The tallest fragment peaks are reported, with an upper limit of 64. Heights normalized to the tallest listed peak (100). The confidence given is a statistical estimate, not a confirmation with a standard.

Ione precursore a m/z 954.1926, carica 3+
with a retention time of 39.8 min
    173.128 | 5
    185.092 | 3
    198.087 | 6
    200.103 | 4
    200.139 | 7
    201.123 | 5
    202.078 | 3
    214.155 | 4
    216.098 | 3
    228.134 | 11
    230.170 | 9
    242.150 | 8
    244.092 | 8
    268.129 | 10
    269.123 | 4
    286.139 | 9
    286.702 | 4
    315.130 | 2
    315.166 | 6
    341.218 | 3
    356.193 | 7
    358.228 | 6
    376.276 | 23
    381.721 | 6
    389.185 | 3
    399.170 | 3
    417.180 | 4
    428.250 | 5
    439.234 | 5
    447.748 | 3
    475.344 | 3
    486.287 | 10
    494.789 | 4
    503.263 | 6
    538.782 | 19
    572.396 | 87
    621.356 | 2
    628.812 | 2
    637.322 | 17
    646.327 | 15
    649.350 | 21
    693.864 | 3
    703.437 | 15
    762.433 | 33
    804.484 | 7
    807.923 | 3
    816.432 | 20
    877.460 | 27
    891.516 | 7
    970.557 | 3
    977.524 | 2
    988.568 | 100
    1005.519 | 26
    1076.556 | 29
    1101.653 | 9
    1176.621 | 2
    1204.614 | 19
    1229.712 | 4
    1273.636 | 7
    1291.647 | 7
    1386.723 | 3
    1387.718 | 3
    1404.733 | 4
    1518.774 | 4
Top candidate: (+229.16)-QQYIDQAQSLNLQIPSTMPVK(+229.16)
P(correct): 0.99
Matched intensity: 84%; Bonds covered: 20 of 20
Labelled peaks: 173.128 internal SL-CO | 185.092 internal PS | 198.087 internal QS-H2O | 200.103 internal QA | 200.139 internal LN-CO | 201.123 internal SL | 214.155 internal LQ-CO | 216.098 internal QS | 228.134 internal LN | 230.170 tag ion | 242.150 internal LQ | 244.092 internal DQ | 268.129 internal PST-H2O | 286.139 internal PST | 286.702 y3++ | 315.130 internal DQA | 315.166 internal SLN | 341.218 internal LNL | 356.193 internal NLQ | 358.228 b1 | 376.276 y1 | 417.180 internal PSTM | 428.250 internal SLNL | 475.344 y2 | 486.287 b2 | 494.789 y7++ | 572.396 y3 | 621.356 a3 | 649.350 b3 | 703.437 y4 | 762.433 b4 | 804.484 y5 | 877.460 b5 | 891.516 y6 | 970.557 y7-H2O | 977.524 a6 | 988.568 y7 | 1005.519 b6 | 1076.556 b7 | 1101.653 y8 | 1176.621 a8 | 1204.614 b8 | 1229.712 y9 | 1273.636 b9-H2O | 1291.647 b9 | 1386.723 b10-H2O | 1387.718 b10-H2O M+1 | 1404.733 b10 | 1518.774 b11

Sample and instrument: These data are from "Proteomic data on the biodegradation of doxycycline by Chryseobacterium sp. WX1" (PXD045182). The sample derives from Chryseobacterium sp. P567. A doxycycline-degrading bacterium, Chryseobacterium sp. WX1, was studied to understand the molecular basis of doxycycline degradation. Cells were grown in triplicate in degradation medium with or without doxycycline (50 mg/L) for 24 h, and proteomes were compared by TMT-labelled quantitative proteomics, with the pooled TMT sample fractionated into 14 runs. The sample: strain: WX1; material: cells; time: 24 h; medium: doxycycline degradation medium. The enzyme used for digestion was trypsin. Fragmentation by HCD; spectra measured on Orbitrap Exploris 480.